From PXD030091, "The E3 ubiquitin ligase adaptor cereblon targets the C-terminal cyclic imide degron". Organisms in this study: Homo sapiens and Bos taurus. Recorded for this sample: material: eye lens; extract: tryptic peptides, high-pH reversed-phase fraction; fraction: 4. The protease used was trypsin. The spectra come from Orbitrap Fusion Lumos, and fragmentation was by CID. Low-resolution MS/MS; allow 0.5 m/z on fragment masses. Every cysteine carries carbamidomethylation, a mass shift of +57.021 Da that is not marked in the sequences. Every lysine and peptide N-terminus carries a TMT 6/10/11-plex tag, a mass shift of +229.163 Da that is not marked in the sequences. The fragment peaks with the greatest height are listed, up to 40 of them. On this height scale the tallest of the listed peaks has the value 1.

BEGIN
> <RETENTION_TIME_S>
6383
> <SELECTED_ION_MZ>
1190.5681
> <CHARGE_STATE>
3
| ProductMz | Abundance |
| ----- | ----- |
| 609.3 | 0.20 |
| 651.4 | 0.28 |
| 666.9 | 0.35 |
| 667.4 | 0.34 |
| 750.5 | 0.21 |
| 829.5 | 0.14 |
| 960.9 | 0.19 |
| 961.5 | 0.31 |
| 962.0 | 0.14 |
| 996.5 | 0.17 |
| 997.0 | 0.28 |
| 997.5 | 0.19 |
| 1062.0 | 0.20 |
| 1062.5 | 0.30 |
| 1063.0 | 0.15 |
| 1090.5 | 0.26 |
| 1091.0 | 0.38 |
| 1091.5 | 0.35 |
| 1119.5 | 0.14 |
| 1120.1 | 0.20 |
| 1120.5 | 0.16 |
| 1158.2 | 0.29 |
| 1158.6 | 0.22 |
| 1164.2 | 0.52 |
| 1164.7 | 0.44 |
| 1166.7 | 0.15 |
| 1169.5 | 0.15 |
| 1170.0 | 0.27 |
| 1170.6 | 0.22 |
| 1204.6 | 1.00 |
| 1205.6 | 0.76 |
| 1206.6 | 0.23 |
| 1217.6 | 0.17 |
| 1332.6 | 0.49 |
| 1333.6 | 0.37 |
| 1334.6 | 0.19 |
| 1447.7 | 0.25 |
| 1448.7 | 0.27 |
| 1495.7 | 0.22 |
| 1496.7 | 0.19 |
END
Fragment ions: y4 at 651.4; y5 at 750.5; y9 at 1204.6; y11 at 1447.7; y18++ at 1119.5; b4 at 829.5; b7 at 1217.6; b7++ at 609.3; b8 at 1332.6; b8++ at 666.9; b9 at 1495.7; b13++ at 961.5; b14++ at 997.0; b15++ at 1062.5; b16++ or y8-NH3 at 1090.5; y9 iso1 at 1205.6; b8 iso1 at 1333.6; y11 iso1 at 1448.7; b9 iso1 at 1496.7
Hits:
1. RQWEICDDYPSLQAMGWPNNEVGSMK (probable, 90%)
Elemental formula: C150[13C]8H239N39[15N]2O47S3; Monoisotopic mass: 3568.6943 Da; Error: -3.3 ppm; Intensity explained: 55%; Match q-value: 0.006; Protein match: Beta-crystallin A3 (CRYBA1, P11843); Protein positions: 137-162; Residues whose order the peaks leave open: R1-E4, I5-D7, P10-Q13, G16-W17, P18-E21, G23-K26